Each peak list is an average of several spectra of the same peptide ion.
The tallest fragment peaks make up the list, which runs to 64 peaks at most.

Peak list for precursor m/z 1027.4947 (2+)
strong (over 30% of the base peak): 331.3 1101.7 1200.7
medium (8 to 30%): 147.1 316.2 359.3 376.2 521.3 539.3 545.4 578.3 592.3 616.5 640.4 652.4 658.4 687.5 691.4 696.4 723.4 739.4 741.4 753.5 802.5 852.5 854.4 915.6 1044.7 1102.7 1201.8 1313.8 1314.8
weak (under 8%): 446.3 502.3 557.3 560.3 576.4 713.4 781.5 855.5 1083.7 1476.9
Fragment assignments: 147.1: y1 | 316.2: b3-H2O | 331.3: y3 | 545.4: y5 | 560.3: b5-H2O | 578.3: b5 | 616.5: y6 | 687.5: y7 | 713.4: a6 | 723.4: b6-H2O | 741.4: b6 | 802.5: y8 | 854.4: b7 | 855.5: b7 iso1 | 915.6: y9 | 1044.7: y10 | 1083.7: y11-H2O | 1101.7: y11 | 1102.7: y11 iso1 | 1200.7: y12 | 1201.8: y12 iso1 | 1313.8: y13 | 1314.8: y13 iso1 | 1476.9: y14
Possible sequences:
1) AMMDEYLVGEIDAATIPSK (very strong, 99%)
Modified residues: none | Molecular formula: C89H144N20O31S2 | Explained intensity: 69% | Cleavages seen: 12 of 18 | Residues whose order the peaks leave open: A1-E5, T15-I16, P17-S18

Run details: The sample material stems from Zea mays. The spectra were recorded with HCD fragmentation. Low-resolution MS/MS; allow 0.5 m/z on fragment masses.